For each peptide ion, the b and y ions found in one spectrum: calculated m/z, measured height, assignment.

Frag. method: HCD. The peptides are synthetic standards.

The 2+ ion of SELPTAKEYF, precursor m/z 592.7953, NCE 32
166.086	15	y1
217.082	100	b2
329.150	3	y2
330.166	7	b3
428.216	41	y7(2+)
428.724	12	b8(2+)
484.758	3	y8(2+)
586.287	9	y4
657.324	9	y5
758.372	9	y6
855.425	36	y7
856.441	15	b8
968.509	3	y8
1019.504	2	b9

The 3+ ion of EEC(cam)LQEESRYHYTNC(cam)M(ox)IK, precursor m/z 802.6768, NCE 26
259.092	29	b2
419.123	43	b3
731.307	43	b11(2+)
744.840	29	y11(2+)
782.354	43	y6
809.361	29	y12(2+)
812.838	29	b12(2+)
873.882	71	y13(2+)
937.912	100	y14(2+)
945.417	43	y7
994.454	57	y15(2+)
1074.469	71	y16(2+)

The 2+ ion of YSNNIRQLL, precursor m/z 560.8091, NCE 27
132.102	28	y1
245.186	24	y2
251.103	30	b2
438.720	42	b7(2+)
479.188	8	b4
495.262	17	b8(2+)
529.346	68	y4
592.273	9	b5
642.430	35	y5
756.473	43	y6
870.516	100	y7
876.432	46	b7
957.548	88	y8
989.516	26	b8

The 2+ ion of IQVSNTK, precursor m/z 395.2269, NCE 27
147.113	9	y1
225.121	13	y4(2+)
242.150	29	b2
248.160	8	y2
338.685	2	y6(2+)
341.218	1	b3
362.203	7	y3
428.250	3	b4
449.235	28	y4
548.304	100	y5
676.362	37	y6

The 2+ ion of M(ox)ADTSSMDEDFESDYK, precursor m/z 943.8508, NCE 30
219.080	100	b2
310.176	57	y2
334.107	73	b3
435.154	44	b4
512.235	51	y4
641.278	28	y5
788.346	45	y6
903.373	31	y7
1032.416	33	y8
1147.443	63	y9
1278.483	36	y10
1365.515	51	y11
1452.547	45	y12
1553.595	27	y13

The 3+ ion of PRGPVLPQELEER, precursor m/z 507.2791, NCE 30
175.119	7	y1
254.161	7	b2
273.648	1	y4(2+)
304.162	12	y2
310.698	6	b6(2+)
359.224	7	b7(2+)
423.253	4	b8(2+)
433.204	12	y3
450.725	85	y7(2+)
487.775	3	b9(2+)
507.304	60	b5
546.288	21	y4
620.388	100	b6
675.331	42	y5
803.389	25	y6
845.499	3	b8
900.442	48	y7
974.542	3	b9

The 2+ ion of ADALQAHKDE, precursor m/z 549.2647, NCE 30
187.071	31	b2
258.108	89	b3
371.193	18	b4
391.182	39	y3
456.233	100	y8(2+)
475.738	23	b9(2+)
499.251	19	b5
513.746	41	y9(2+)
528.241	30	y4
599.278	37	y5
727.337	55	y6
840.421	27	y7
911.458	28	y8

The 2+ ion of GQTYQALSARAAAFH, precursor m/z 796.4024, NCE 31
156.077	100	y1
186.087	29	b2
287.135	28	b3
303.145	27	y2
374.182	12	y3
445.219	3	y4
450.198	4	b4
516.257	3	y5
571.807	10	y11(2+)
578.257	3	b5
645.333	2	b13(2+)
649.294	5	b6
653.339	17	y12(2+)
672.358	8	y6
703.862	24	y13(2+)
718.868	2	b14(2+)
743.395	13	y7
762.378	2	b7
830.427	43	y8
943.511	37	y9
1014.548	52	y10
1076.548	4	b10
1142.607	35	y11
1147.585	2	b11
1218.623	8	b12
1289.660	17	b13
1305.670	14	y12
1406.718	11	y13
1436.728	35	b14

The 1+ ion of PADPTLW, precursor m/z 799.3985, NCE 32
169.097	4	b2
205.097	22	y1
284.124	100	b3
318.181	29	y2
381.177	5	b4
482.225	30	b5
516.282	41	y4
595.309	38	b6

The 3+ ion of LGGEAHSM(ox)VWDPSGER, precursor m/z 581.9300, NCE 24
171.113	13	b2
175.119	1	y1
228.134	2	b3
273.138	32	y5(2+)
330.651	7	y6(2+)
357.177	2	b4
361.183	3	y3
400.174	7	b8(2+)
423.691	3	y7(2+)
448.215	7	y4
449.708	9	b9(2+)
542.748	15	b10(2+)
545.268	100	y5
565.273	3	b6
600.261	35	b11(2+)
658.788	3	y11(2+)
660.295	34	y6
694.307	8	y12(2+)
758.828	2	y13(2+)
785.336	4	b15(2+)
787.339	35	y14(2+)
799.340	8	b8
815.849	95	y15(2+)
846.374	14	y7
898.409	20	b9
945.442	1	y8
1084.488	2	b10
1179.510	2	y10
1199.515	7	b11